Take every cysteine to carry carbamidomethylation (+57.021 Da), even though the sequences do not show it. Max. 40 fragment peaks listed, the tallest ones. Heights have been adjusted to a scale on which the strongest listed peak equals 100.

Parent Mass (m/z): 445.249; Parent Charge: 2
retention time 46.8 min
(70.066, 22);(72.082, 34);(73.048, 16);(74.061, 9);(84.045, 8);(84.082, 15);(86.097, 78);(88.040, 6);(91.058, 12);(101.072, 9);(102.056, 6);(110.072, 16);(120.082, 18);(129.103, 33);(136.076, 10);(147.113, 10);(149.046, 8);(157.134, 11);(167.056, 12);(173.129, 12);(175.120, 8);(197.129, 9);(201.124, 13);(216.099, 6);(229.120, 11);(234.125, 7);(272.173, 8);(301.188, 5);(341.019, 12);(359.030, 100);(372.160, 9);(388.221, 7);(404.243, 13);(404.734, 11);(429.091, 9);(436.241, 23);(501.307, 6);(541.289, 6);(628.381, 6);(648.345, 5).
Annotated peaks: 147.113 y(1) +K; 301.188 y(3) +GP; 388.221 y(4) +S; 501.307 y(5) +L; 648.345 y(6) +M[Oxidation]; 129.103 y(1)-H2O; 372.160 b(3)-NH3; 101.072 a(1); 436.241 parent-H2O++; 70.066 imm(P); 84.045 imm(Q-NH3); 84.082 imm(K-NH3); 86.097 imm(L/I)
Likeliest peptide: QLM[Oxidation]LSGPK
ID confidence: 0.80

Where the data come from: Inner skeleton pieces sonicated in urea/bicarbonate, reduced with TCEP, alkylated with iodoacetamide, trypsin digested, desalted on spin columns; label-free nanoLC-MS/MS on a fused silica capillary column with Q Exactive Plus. Recorded for this sample: organism: Montipora capitata; material: skeletal matrix; treatment: non-bleached. The proteins had been digested by trypsin. Which fragmentation method? HCD.